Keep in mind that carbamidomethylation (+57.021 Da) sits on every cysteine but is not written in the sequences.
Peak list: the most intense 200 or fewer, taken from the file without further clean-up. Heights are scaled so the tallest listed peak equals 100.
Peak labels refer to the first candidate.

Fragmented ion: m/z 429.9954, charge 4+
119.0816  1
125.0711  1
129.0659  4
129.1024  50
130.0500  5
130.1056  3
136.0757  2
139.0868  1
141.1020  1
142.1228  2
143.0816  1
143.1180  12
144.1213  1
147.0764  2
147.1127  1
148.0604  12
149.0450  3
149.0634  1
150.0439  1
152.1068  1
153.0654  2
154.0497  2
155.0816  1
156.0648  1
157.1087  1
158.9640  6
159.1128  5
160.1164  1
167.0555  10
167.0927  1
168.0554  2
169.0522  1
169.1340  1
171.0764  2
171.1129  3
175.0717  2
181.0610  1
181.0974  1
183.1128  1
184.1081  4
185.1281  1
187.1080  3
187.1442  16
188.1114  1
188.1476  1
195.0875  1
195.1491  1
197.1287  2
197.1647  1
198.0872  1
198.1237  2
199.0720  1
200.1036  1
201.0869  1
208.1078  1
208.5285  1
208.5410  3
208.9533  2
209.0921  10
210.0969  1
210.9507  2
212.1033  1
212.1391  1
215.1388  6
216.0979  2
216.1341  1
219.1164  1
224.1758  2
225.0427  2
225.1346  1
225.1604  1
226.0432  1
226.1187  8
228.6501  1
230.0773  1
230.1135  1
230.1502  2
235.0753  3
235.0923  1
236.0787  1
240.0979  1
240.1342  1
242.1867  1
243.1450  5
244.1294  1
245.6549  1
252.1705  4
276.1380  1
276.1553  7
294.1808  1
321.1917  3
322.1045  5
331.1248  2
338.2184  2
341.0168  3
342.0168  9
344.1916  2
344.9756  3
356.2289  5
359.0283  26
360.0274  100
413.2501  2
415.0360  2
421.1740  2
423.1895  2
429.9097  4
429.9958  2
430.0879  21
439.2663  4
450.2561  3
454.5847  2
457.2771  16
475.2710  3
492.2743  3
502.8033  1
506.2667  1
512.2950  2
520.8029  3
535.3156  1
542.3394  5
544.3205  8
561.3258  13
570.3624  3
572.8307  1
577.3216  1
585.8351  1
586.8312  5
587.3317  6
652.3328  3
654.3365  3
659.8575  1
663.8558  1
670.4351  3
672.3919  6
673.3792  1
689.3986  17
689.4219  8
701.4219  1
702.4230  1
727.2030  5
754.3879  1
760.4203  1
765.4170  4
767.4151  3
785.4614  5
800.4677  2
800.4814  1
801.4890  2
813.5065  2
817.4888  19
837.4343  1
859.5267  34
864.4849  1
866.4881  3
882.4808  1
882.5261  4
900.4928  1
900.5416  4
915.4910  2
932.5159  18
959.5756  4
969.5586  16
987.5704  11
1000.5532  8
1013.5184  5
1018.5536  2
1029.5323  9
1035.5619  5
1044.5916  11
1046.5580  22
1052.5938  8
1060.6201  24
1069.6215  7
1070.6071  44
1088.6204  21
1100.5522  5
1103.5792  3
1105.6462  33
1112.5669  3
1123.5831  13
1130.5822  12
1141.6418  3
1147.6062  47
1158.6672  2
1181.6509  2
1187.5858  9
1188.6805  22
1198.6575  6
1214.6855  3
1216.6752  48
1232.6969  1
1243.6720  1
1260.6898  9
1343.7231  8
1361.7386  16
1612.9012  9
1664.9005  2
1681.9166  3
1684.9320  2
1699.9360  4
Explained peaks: 148.0604 y1 +E | 276.1553 y2 +K | 689.3986 y6 | 817.4888 y7 +K | 932.5159 y8 +D | 1046.5580 y9 +N | 1147.6062 y10 +T | 1260.6898 y11 +I | 1361.7386 y12 +T | 454.5847 y12^3 | 492.2743 y13^3 +I | 243.1450 b2 +NK | 356.2289 b3 +I | 457.2771 b4 +T | 570.3624 b5 +I | 130.0500 y1-18 | 800.4677 y7-17 | 915.4910 y8-17 | 1029.5323 y9-17 | 1130.5822 y10-17 | 1243.6720 y11-17 | 1343.7231 y12-18 | 225.1346 b2-18 | 226.1187 b2-17 | 338.2184 b3-18 | 439.2663 b4-18 | 429.9958 p^4 | 331.1248 internal TND | 149.0634 y1+i
Candidate peptides:
#1 NKITITNDKGRLSKE (confidence 99%)
Elemental formula: C72H129N23O25 | Theoretical neutral mass: 1715.9530 Da | Precursor error: -0.3 ppm | Intensity explained: 22% | Bonds covered: 10 of 14 | Measured neutral mass: 1715.952 Da | Residues whose order the peaks leave open: N1-K2, G10-S13

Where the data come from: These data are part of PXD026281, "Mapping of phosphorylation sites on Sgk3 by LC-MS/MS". The specimen is from Homo sapiens. Recorded for this sample: strain: HEK 293T cells (expression host); material: purified recombinant Sgk3 protein; extract: GluC digest. enzyme=Glu-C. MS/MS acquired on Q Exactive. Processing: isotope clusters collapsed and converted to charge 1; other peaks left as measured.